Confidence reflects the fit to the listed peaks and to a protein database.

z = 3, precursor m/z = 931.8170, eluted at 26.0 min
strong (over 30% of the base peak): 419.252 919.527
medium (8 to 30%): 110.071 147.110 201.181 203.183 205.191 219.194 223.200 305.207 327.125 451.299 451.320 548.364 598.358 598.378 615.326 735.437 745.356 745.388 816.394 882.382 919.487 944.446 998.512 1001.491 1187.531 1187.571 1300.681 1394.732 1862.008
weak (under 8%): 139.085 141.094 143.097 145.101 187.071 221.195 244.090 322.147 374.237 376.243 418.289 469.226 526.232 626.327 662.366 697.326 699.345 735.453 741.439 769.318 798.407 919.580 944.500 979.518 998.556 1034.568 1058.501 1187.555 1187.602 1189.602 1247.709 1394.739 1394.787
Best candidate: [iTRAQ8plex]-NPNDAQGGEIVFGGVDPSHFK[iTRAQ8plex] [0.99]
PTMs: an iTRAQ 8-plex tag on the N-terminus and an iTRAQ 8-plex tag on K21; Chemical formula: C110[13C]14H189N33[15N]2O38; Bonds covered: 11 of 20; Precursor neutral mass: 2792.429 Da; Residues the ladder does not order: P2-D4, A5-G7, I10-V11, F12-V15, P17-S18
Fragment annotation: b1 at 419.252, y5 at 919.527, y1 at 451.320, y2 at 598.378, imm. H at 110.071, b4 at 745.388, y9-H2O²⁺ at 615.326, b7 at 1001.491, y6 at 1034.568, b5-H2O at 798.407, internal GGE at 244.090, b8 at 1058.501, b9 at 1187.555, y10 at 1394.739, y3 at 735.453

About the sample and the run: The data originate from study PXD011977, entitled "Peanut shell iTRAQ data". Sample organism: Arachis hypogaea. The digesting enzyme was trypsin. Tandem mass spectra were obtained on TripleTOF 5600.